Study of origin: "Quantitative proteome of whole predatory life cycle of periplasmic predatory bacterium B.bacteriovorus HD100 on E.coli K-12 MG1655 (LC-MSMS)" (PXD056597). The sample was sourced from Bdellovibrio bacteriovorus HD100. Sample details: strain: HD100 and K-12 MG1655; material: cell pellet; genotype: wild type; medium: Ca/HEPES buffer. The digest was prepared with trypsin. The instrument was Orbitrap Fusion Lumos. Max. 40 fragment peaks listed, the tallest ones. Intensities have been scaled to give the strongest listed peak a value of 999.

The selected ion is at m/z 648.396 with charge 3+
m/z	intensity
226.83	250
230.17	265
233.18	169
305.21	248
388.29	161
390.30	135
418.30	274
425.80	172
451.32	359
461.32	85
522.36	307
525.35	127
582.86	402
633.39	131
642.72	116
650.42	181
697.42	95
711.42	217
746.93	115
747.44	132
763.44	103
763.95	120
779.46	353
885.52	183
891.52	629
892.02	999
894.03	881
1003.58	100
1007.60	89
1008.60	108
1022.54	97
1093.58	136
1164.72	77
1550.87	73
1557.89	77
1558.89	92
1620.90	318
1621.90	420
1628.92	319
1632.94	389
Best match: [TMTpro]-LK[TMTpro]AQDEQAK[TMTpro] [secure]
Intensity explained: 41% | Bond coverage: 8 of 8 | Organism: Bdellovibrio bacteriovorus | Observed mass: 1942.166 Da | Stretches of unproven order: none
Matched peaks:
| m/z | ion |
|---|---|
| 451.32 | y1 |
| 522.36 | y2 |
| 650.42 | y3 |
| 779.46 | y4 |
| 1022.54 | y6 |
| 1093.58 | y7 |
| 763.44 | y8 2+ |
| 418.30 | b1 |
| 425.80 | b2 2+ |
| 461.32 | b3 2+ |
| 525.35 | b4 2+ |
| 1164.72 | b5 |
| 582.86 | b5 2+ |
| 711.42 | b7 2+ |
| 746.93 | b8 2+ |
| 633.39 | y3-NH3 |
| 390.30 | a1 |
| 642.72 | p-NH3 3+ |
| 747.44 | K[TMTpro]AQD internal |
| 305.21 | intact tag |
| 763.95 | y8 2+ M+1 |